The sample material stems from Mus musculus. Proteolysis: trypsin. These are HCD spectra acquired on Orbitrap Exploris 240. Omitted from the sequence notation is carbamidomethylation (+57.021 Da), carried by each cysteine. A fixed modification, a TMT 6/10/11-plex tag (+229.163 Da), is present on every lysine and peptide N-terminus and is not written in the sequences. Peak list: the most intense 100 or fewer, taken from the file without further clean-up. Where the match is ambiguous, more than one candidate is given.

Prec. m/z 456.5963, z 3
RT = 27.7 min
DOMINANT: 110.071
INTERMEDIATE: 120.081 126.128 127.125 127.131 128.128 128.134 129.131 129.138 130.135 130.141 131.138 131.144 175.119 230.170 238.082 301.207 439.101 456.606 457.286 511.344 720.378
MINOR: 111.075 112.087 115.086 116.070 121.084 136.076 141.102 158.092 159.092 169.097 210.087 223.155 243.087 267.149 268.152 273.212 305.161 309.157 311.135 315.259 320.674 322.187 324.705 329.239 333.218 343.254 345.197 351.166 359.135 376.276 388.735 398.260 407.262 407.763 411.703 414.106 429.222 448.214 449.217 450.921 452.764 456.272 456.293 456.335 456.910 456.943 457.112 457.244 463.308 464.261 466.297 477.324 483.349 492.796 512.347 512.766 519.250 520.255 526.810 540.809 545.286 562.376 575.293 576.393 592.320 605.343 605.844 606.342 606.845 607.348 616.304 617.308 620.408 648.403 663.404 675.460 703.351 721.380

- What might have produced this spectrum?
  - APLHQQAAFR [99%]

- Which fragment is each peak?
  imm. H (110.071) | imm. H M+1 (111.075) | imm. R-NH3 (112.087) | imm. F (120.081) | imm. F M+1 (121.084) | reporter (126.128) | reporter (127.125) | reporter (127.131) | reporter (128.128) | reporter (128.134) | reporter (129.131) | reporter (129.138) | reporter (130.135) | reporter (130.141) | reporter (131.138) | reporter (131.144) | y1-NH3 (158.092) | y1 (175.119) | tag ion (230.170) | a1 (273.212) | b1 (301.207) | y2-NH3 (305.161) | y2 (322.187) | b4^2 (324.705) | b5^2 (388.735) | b2 (398.260) | y7^2 (429.222) | prec-NH3^3 (450.921) | b6^2 (452.764) | y4 (464.261) | a3 (483.349) | b3 (511.344) | b3 M+1 (512.347) | y5-NH3 (575.293) | y5 (592.320) | a4 (620.408) | b4 (648.403) | y6-NH3 (703.351) | y6 (720.378) | y6 M+1 (721.380)

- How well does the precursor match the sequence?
  theoretical_mz=456.5964; error=-0.1 ppm.

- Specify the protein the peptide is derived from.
  Amino acid transporter heavy chain SLC3A1 (Slc3a1, Q91WV7), residues 654 to 663.

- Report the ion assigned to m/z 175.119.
  m/z 175.119, ion y1, the last residue (R), charge 1+.

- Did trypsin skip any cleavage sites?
  No.